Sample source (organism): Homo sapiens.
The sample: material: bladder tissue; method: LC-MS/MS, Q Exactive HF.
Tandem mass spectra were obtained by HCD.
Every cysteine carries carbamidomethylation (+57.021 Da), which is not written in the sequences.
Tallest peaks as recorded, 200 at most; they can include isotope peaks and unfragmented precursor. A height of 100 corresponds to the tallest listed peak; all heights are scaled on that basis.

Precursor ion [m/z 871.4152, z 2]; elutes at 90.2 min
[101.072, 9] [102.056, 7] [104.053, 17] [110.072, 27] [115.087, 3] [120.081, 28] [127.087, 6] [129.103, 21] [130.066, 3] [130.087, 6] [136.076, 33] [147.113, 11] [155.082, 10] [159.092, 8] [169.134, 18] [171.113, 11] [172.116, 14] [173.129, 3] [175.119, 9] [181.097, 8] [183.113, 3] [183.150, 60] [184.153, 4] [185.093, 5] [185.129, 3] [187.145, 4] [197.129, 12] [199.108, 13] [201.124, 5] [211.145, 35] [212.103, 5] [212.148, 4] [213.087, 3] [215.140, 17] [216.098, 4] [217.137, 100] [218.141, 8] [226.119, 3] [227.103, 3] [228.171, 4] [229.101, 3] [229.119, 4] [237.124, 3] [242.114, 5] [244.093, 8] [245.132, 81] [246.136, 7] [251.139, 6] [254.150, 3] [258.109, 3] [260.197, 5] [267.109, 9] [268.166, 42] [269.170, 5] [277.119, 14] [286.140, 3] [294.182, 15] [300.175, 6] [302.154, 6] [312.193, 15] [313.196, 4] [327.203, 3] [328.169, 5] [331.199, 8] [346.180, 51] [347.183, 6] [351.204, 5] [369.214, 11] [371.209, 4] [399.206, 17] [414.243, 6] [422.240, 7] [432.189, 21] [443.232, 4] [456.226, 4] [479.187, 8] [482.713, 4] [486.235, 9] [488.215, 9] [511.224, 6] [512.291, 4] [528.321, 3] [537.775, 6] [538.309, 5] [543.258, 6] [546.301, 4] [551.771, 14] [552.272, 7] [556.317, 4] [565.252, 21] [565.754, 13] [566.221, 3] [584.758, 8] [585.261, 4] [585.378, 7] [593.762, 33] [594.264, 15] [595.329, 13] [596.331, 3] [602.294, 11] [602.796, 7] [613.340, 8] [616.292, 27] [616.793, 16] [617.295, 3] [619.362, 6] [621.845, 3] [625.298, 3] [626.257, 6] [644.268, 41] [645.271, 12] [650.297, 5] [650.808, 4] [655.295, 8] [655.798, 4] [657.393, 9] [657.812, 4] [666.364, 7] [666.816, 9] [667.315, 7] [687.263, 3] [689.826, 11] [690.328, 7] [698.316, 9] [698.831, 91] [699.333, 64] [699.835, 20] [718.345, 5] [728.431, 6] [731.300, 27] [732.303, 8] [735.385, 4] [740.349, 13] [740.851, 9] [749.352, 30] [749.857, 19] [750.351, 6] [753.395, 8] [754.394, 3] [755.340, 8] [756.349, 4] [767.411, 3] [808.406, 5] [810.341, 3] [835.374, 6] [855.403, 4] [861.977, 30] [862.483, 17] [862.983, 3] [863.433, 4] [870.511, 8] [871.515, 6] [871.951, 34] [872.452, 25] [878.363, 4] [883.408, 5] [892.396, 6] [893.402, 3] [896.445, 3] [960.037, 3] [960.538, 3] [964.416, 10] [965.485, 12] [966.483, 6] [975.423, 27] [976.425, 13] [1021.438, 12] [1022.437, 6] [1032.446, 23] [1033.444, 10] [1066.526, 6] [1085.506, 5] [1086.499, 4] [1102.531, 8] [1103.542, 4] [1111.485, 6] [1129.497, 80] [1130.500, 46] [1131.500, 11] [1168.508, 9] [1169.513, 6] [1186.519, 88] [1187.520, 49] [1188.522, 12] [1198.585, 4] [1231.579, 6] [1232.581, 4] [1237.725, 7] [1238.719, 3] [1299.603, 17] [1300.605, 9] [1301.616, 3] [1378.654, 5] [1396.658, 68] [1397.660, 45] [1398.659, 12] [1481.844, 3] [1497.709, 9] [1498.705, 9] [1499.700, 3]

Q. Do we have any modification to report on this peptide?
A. Modifications to report: none.

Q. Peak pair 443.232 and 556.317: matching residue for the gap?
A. Delta = 113.085; match: leucine or isoleucine (L/I) (residue mass 113.084).

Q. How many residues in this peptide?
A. Length: 16 residues.

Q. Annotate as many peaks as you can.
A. {"432.19": "y3+ +HEF", "644.27": "y5+ +PD", "731.30": "y6+ +S", "878.36": "y7+ +F", "975.42": "y8+ +P", "488.22": "y8++", "1032.45": "y9+ +G", "1129.50": "y10+ +P", "565.25": "y10++", "1186.52": "y11+ +G", "593.76": "y11++", "1299.60": "y12+ +L", "1396.66": "y13+ +P", "698.83": "y13++", "1497.71": "y14+ +T", "749.35": "y14++", "245.13": "b2+ +ML", "346.18": "b3+ +T", "443.23": "b4+ +P", "556.32": "b5+ +L", "613.34": "b6+ +G", "767.41": "b8+ +PG", "277.12": "y2-H2O+", "626.26": "y5-H2O+", "1111.49": "y10-H2O+", "1168.51": "y11-H2O+", "584.76": "y11-H2O++", "1378.65": "y13-H2O+", "689.83": "y13-H2O++", "740.35": "y14-H2O++", "328.17": "b3-H2O+", "538.31": "b5-H2O+", "595.33": "b6-H2O+", "217.14": "a2+", "528.32": "a5+", "127.09": "internal GP-CO", "155.08": "internal GP", "171.11": "internal LG", "181.10": "internal TP-H2O", "183.15": "internal PL-CO", "185.09": "internal SP", "187.15": "internal LT-CO", "197.13": "internal LT-H2O", "199.11": "internal TP", "211.15": "internal PL", "212.10": "internal GPG", "213.09": "internal PD", "215.14": "internal LT", "267.11": "internal HE", "268.17": "internal PLG", "294.18": "internal LTP-H2O", "312.19": "internal LTP", "369.21": "internal TPLG", "399.21": "internal PGPF", "422.24": "internal PLGPG", "479.19": "internal PDHE", "486.24": "internal PGPFS", "102.06": "Imm-E", "104.05": "Imm-M", "110.07": "Imm-H", "120.08": "Imm-F", "184.15": "internal PL-CO M+1", "212.15": "internal PL M+1", "218.14": "a2+ M+1", "246.14": "b2+ M+1", "269.17": "internal PLG M+1", "313.20": "internal LTP M+1", "347.18": "b3+ M+1", "565.75": "y10++ M+1", "585.26": "y11-H2O++ M+1", "594.26": "y11++ M+1", "596.33": "b6-H2O+ M+1", "645.27": "y5+ M+1", "690.33": "y13-H2O++ M+1", "699.33": "y13++ M+1", "699.84": "y13++ M+2", "732.30": "y6+ M+1", "740.85": "y14-H2O++ M+1", "749.86": "y14++ M+1", "976.43": "y8+ M+1", "1033.44": "y9+ M+1", "1130.50": "y10+ M+1", "1131.50": "y10+ M+2", "1169.51": "y11-H2O+ M+1", "1187.52": "y11+ M+1", "1188.52": "y11+ M+2", "1300.61": "y12+ M+1", "1301.62": "y12+ M+2", "1397.66": "y13+ M+1", "1398.66": "y13+ M+2", "1498.71": "y14+ M+1", "1499.70": "y14+ M+2"}

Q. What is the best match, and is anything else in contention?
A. MLTPLGPGPFSPDHEF 99%

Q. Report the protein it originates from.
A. Ephrin type-A receptor 1 (EPHA1, P21709), residues 518 to 533.

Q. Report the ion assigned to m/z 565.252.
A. m/z 565.252, ion y10++, the last 10 residues (PGPFSPDHEF), charge 2+.